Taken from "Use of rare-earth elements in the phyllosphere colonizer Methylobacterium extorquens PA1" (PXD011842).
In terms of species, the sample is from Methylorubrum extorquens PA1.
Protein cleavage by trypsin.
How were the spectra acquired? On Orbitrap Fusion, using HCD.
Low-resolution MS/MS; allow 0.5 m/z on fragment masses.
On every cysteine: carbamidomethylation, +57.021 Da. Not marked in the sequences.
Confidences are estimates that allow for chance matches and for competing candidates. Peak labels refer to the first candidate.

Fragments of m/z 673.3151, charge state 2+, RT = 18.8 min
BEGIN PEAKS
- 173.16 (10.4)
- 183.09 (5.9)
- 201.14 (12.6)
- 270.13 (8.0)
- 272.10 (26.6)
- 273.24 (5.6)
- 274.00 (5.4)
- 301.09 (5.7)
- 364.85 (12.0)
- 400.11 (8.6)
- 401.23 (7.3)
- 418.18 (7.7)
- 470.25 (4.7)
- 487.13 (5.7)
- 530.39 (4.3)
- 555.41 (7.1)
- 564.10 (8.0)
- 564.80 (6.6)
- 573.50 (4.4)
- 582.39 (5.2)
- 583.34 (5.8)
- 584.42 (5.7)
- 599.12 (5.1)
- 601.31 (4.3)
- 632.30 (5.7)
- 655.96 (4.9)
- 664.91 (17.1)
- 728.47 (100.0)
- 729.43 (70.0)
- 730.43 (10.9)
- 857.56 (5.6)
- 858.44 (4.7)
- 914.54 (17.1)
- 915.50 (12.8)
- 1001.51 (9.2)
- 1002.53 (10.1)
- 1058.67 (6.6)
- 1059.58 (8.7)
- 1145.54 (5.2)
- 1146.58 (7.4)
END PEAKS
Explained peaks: y2+ (272.10), y4+ (530.39), y6+ (728.47), y6++ (364.85), y7+ (857.56), y8+ (914.54), y9+ (1001.51), y10+ (1058.67), y11+ (1145.54), y11++ (573.50), b2+ (201.14), b2-H2O+ (183.09), b3-H2O+ (270.13), a2+ (173.16), y8+ M+1 (915.50)
Peptide call: LSSGSGEPTEEPR
Confidence: 99%
Lower-ranked matches: nothing close
Calculated monoisotopic mass: 1344.6157 Da
Taxon: Methylorubrum extorquens
Neutral mass: 1344.616 Da
Order taken from the database: L1-S2, P8-T9, P12-R13